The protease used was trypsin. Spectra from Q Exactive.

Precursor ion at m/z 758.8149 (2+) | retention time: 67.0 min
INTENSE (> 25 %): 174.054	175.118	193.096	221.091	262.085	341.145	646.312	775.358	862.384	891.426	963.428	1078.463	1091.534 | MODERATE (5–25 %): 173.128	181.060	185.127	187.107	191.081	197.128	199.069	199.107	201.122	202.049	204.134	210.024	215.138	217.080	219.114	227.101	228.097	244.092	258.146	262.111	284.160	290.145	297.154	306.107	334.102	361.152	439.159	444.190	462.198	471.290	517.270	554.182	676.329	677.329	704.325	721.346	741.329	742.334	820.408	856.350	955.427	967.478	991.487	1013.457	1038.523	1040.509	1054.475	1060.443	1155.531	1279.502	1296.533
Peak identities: y1 at 175.12; y2 at 290.15; y4 at 517.27; y5 at 646.31; y6 at 775.36; y7 at 862.38; y8 at 963.43; y9 at 1078.46; y10 at 1296.53; b2 at 221.09; b3 at 439.16; b4 at 554.18; y9-H2O at 1060.44; y10-NH3 at 1279.50; a2 at 193.10; int DT-H2O at 199.07; int DT at 217.08; int EN at 244.09; int W[+31.9898]D-CO at 306.11; int W[+31.9898]D at 334.10
Match: GYW[+31.9898]DTSEENLDR
Estimated probability: 90%
Also possible: none
Modified residues: dioxidation on W3
Formula: C63H89N17O27
Share of listed intensity explained: 48%
Bond coverage: 9 of 11
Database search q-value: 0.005
Neutral mass: 1515.615 Da
Stretches of unproven order: G1-Y2, N9-L10